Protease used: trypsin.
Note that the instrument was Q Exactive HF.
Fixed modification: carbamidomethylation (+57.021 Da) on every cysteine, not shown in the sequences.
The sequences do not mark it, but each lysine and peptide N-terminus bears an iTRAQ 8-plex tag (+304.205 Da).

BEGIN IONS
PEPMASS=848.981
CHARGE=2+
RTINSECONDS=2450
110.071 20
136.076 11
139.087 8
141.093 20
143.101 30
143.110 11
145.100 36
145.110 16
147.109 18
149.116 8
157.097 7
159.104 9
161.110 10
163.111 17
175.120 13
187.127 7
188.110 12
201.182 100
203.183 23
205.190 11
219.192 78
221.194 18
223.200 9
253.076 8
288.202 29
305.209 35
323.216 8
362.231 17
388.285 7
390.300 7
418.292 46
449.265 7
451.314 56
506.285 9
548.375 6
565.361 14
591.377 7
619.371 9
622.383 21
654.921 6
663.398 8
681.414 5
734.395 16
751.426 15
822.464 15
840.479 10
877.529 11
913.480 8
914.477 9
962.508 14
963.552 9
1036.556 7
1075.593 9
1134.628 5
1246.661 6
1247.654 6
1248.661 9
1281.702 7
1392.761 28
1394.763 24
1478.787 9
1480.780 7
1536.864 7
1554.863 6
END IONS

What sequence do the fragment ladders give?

Converting the precursor at m/z 848.981 (2+) to neutral mass gives 1695.947 Da.

Reading the y ions from the C-terminus, with water plus a proton (19.018) as the start:
y1 451.314: +432.296 = K(+304.21)
y2 565.361: +114.047 = N
y3 622.383: +57.022 = G
Last y -> MH+ (whole peptide): 1074.57 = a gap of unknown composition

Reading from the N-terminal end, the b series starts at a proton (1.007):
b1 362.231: +361.224 = G with the terminal +304.21
b2 449.265: +87.034 = S
b3 506.285: +57.020 = G
b4 619.371: +113.086 = L/I
b5 734.395: +115.024 = D
b7 962.508: +228.113 = possibly D + L/I, or E + V, or M + P
b8 1075.593: +113.085 = L/I
b10 1246.661: +171.068 = possibly G + N
Difference between MH+ less water and the last b ion: 432.28 = K(+304.21)

Combined: GSGLD[228.113 Da]LGNK. These steps give only the mass of each gap. Each L may be isoleucine.

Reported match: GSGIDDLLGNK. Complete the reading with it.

228.113 = DL (calculated 228.111)
Total: 1695.962 Da calculated, 1695.947 Da from the precursor.

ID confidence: 0.99
Matched peaks: {"b1": 362.231, "b2": 449.265, "y1": 451.314, "b3": 506.285, "y2": 565.361, "a4": 591.377, "b4": 619.371, "y3": 622.383, "b5": 734.395, "parent-NH3++": 840.479, "b7": 962.508, "b8": 1075.593, "b10": 1246.661, "b10 isotope": 1247.654, "b10 2nd isotope": 1248.661}